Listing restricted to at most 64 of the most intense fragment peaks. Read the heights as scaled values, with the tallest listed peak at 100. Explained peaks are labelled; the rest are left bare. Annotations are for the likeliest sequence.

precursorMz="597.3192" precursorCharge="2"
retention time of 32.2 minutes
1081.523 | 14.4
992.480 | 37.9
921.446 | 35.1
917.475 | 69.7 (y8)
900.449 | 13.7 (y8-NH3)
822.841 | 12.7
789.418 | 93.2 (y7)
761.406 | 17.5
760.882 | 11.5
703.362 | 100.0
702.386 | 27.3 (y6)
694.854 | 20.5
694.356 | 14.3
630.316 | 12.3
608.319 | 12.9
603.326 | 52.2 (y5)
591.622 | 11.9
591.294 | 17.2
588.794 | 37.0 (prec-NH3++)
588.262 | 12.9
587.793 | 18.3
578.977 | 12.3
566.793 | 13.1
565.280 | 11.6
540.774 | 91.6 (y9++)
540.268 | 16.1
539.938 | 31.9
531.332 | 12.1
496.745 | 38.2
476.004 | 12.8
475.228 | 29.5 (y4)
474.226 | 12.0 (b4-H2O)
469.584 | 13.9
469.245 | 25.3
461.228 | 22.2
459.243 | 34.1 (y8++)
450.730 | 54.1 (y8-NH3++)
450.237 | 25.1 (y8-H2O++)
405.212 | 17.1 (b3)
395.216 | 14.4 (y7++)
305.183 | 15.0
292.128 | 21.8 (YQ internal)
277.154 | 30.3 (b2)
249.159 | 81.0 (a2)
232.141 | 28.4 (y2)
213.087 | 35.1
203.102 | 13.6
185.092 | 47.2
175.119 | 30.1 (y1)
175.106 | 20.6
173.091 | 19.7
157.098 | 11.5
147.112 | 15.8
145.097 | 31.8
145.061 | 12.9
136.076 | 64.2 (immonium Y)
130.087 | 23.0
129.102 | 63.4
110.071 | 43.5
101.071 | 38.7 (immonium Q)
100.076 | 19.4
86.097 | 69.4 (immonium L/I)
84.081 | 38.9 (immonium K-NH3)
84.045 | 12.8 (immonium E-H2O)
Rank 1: IYQSVKNEGR
Posterior probability: 99%
Modifications: none
Molecular formula: C51H84N16O17
Share of listed intensity explained: 51%
From protein: Helicase-like transcription factor (HLTF, Q14527)
Position in protein: 677-686
Taxon: Homo sapiens
Measured neutral mass: 1192.624 Da

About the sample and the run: The study's record names Homo sapiens and Mus musculus. Protein cleavage by trypsin. Measurements were performed with Q Exactive as the instrument.